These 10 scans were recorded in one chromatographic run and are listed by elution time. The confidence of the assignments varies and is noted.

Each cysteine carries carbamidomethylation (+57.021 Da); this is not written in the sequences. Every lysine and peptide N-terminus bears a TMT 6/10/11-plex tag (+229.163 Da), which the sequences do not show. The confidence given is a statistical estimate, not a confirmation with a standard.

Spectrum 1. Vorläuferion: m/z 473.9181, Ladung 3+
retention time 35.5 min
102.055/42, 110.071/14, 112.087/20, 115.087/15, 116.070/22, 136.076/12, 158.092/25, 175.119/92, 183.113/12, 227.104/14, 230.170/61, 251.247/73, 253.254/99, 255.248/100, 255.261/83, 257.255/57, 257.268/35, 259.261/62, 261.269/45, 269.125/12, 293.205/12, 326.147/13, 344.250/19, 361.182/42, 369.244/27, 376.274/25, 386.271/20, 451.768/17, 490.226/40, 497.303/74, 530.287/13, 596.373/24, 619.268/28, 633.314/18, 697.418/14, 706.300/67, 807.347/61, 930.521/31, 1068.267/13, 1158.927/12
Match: RQVTSEEGER - 0.99
Modified residues: only the fixed ones
Elemental formula: C54[13C]4H99N18[15N]O22
Monoisotopic mass: 1418.7317 Da
Intensity explained: 45%
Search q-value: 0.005
Observed mass: 1418.732 Da
Peak labels:
imm(E)	102.055
imm(R-NH3)	112.087
y1-NH3	158.092
y1	175.119
intact tag	230.170
y3	361.182
b1	386.271
y4	490.226
b2-NH3	497.303
b7++	530.287
b3-NH3	596.373
y5	619.268
b4-NH3	697.418
y6	706.300
y7	807.347
b6	930.521

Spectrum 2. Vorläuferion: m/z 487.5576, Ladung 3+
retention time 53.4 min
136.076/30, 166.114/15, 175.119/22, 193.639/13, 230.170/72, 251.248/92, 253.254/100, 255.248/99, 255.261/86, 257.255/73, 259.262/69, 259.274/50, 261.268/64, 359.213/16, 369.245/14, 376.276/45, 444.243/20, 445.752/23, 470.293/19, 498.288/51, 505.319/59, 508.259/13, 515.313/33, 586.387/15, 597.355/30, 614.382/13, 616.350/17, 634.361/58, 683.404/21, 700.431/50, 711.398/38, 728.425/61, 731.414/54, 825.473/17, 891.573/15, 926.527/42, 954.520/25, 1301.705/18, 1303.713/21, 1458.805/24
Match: YDNDDYDRR - 0.45
Observed mass: 1459.651 Da
Peak labels:
imm(Y)	136.076
y2++	166.114
y1	175.119
intact tag	230.170
b2	508.259

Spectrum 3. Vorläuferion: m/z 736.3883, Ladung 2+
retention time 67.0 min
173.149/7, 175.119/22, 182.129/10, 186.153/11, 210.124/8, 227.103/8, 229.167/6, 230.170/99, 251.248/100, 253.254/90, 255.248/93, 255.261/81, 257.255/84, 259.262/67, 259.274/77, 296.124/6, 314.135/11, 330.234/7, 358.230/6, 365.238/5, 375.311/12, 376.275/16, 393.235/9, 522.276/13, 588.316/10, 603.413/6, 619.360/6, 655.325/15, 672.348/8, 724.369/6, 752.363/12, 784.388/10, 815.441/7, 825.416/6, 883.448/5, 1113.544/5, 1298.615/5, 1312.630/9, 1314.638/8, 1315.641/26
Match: YETETNEK - 0.70
Observed mass: 1470.762 Da
Peak labels:
intact tag	230.170
a1	365.238
y1	376.275
b1	393.235
b2	522.276
y3	619.360
a4	724.369
b4	752.363

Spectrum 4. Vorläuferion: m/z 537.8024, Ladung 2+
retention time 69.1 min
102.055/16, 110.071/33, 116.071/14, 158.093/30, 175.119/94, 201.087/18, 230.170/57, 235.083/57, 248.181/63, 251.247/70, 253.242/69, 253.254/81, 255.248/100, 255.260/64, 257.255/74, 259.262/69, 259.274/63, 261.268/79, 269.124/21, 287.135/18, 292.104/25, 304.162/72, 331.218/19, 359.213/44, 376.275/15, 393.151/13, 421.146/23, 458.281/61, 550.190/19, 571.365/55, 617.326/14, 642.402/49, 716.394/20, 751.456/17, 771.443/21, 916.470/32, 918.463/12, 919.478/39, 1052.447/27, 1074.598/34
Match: EVLAEER - 0.85
Modified residues: only the fixed ones
Elemental formula: C43[13C]4H80N11[15N]O16
Monoisotopic mass: 1073.5920 Da
Intensity explained: 35%
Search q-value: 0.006
Observed mass: 1073.590 Da
Peak labels:
imm(E)	102.055
y1-NH3	158.093
y1	175.119
intact tag	230.170
y2-NH3	287.135
y2	304.162
a1	331.218
b1	359.213
b2	458.281
b3	571.365
y5	617.326
b4	642.402
y6	716.394
b5	771.443
precursor	1074.598

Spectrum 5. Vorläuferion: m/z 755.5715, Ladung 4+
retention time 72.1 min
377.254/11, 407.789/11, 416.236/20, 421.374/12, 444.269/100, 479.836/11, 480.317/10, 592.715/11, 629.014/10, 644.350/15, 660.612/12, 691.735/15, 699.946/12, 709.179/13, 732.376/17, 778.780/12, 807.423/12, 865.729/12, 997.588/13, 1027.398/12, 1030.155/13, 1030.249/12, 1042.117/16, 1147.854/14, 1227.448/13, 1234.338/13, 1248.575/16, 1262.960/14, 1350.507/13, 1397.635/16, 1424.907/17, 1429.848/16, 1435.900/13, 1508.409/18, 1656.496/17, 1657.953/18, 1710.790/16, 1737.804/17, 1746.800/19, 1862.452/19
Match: not identified
Observed mass: 3018.257 Da

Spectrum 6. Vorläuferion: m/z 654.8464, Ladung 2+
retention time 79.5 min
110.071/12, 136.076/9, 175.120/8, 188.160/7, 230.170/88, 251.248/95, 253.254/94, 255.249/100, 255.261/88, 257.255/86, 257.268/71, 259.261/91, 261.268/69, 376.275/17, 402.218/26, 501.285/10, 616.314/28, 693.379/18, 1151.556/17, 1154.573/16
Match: unassigned
Observed mass: 1307.678 Da

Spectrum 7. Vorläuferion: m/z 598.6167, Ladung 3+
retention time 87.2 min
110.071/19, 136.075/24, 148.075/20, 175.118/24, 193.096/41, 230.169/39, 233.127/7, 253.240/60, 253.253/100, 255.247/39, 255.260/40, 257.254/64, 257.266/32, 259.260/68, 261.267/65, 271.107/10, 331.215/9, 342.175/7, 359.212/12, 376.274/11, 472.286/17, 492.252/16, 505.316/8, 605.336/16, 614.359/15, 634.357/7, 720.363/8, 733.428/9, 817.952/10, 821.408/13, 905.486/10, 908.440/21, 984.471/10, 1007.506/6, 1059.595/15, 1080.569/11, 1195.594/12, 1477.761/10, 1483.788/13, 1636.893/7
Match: unidentified
Observed mass: 1792.828 Da

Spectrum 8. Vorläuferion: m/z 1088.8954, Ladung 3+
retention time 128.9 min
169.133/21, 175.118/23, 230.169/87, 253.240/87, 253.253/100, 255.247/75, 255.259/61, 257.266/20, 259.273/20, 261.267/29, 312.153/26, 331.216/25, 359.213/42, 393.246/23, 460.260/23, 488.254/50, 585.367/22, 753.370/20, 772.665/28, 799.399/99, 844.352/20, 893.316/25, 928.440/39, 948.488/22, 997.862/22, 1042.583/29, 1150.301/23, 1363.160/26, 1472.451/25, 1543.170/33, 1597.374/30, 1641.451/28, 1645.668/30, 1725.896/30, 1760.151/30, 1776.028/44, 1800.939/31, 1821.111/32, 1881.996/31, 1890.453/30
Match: EEPVDEPVEEPEEQKITENPVLTR - 0.90
Modified residues: only the fixed ones
Elemental formula: C136[13C]8H232N32[15N]2O51
Monoisotopic mass: 3263.6815 Da
Intensity explained: 32%
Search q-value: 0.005
Observed mass: 3263.664 Da
Peak labels:
y1	175.118
intact tag	230.169
PVD internal	312.153
a1	331.216
b1	359.213
a2	460.260
b2	488.254
y5	585.367
b5	799.399
b6	928.440
y9	1042.583

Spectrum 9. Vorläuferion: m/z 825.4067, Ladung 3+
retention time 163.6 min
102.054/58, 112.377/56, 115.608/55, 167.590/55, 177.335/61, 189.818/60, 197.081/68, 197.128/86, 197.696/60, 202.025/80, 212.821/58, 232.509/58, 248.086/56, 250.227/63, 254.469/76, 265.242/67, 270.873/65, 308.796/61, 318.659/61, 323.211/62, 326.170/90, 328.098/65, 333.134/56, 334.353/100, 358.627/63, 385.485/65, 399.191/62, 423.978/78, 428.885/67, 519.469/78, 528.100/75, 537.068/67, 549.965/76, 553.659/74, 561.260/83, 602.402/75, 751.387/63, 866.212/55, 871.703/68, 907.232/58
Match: not identified
Observed mass: 2473.198 Da

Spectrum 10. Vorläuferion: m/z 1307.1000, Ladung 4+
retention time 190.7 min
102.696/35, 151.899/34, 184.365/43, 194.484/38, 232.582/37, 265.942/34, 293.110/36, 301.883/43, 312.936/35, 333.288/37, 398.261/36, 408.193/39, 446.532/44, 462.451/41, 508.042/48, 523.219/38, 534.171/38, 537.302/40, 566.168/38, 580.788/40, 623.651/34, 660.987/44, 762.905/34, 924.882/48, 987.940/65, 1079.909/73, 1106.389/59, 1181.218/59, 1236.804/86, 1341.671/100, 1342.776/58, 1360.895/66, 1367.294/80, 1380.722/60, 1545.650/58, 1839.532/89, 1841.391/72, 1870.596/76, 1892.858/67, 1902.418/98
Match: no reliable match
Observed mass: 5224.371 Da

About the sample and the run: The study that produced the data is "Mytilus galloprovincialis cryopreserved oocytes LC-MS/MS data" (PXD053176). Origin (species): Mytilus galloprovincialis. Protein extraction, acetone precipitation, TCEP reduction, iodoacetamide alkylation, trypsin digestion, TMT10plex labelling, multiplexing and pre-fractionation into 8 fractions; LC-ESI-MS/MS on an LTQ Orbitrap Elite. Sample details: material: oocytes; multiplexed conditions: seawater control, DMSO 1.5 M, ethylene glycol 1.5 M, each cryoprotectant with flash freezing or monitored slow freezing; fraction: 1. Proteins were cut into peptides with trypsin. Measured on LTQ Orbitrap Elite.